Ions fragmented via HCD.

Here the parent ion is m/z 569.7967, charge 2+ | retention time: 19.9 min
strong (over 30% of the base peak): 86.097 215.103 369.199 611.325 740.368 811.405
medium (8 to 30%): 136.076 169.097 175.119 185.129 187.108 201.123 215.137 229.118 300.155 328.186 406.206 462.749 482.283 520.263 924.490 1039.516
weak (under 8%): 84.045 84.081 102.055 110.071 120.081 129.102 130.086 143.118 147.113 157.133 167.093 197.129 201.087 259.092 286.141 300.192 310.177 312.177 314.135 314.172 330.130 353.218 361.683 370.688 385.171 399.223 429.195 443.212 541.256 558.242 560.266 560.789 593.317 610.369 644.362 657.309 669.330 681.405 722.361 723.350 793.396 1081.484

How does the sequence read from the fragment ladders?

The precursor at m/z 569.7967 with charge 2+ has a neutral mass of 1137.579 Da.

In the y series, reading runs from the C-terminus and begins at water plus a proton (19.018):
y1 175.119: +156.101 = R
y2 312.177: +137.058 = H
y3 369.199: +57.022 = G
y4 482.283: +113.084 = L/I
y5 611.325: +129.042 = E
y6 740.368: +129.043 = E
y7 811.405: +71.037 = A
y8 924.490: +113.085 = L/I
y9 1039.516: +115.026 = D
Beyond the last y ion, up to the whole peptide (MH+): 99.07 = V

The b ions, taken from the N-terminus, build up from a proton (1.007):
b2 215.103: +214.096 = possibly D + V (order not shown)
b3 328.186: +113.083 = L/I
b4 399.223: +71.037 = A
b6 657.309: +258.086 = tentatively E + E

matched_peptide = VDLAEELGHR; calculated_mass = 1137.578 Da. The mass differences alone cannot distinguish L from I.

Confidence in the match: confident, 99%
Fragment ions: y1 at 175.119, y2 at 312.177, y3 at 369.199, y4 at 482.283, y5 at 611.325, y6 at 740.368, y6(2+) at 370.688, y7 at 811.405, y7(2+) at 406.206, y8 at 924.490, y8(2+) at 462.749, y9 at 1039.516, y9(2+) at 520.263, b2 at 215.103, b3 at 328.186, b4 at 399.223, b6 at 657.309, y5-H2O at 593.317, y6-H2O at 722.361, y6-H2O(2+) at 361.683, y7-H2O at 793.396, b3-H2O at 310.177, a2 at 187.108, a3 at 300.192, precursor-H2O(2+) at 560.789, int. LA-CO at 157.133, int. LA at 185.129, int. AE at 201.087, int. DL-CO at 201.123, int. DL at 229.118, int. EE at 259.092, int. DLA at 300.155, int. LAE at 314.172, int. AEE at 330.130, int. DLAE at 429.195, int. LAEE at 443.212, imm. E-H2O at 84.045, imm. L/I at 86.097, imm. E at 102.055, imm. H at 110.071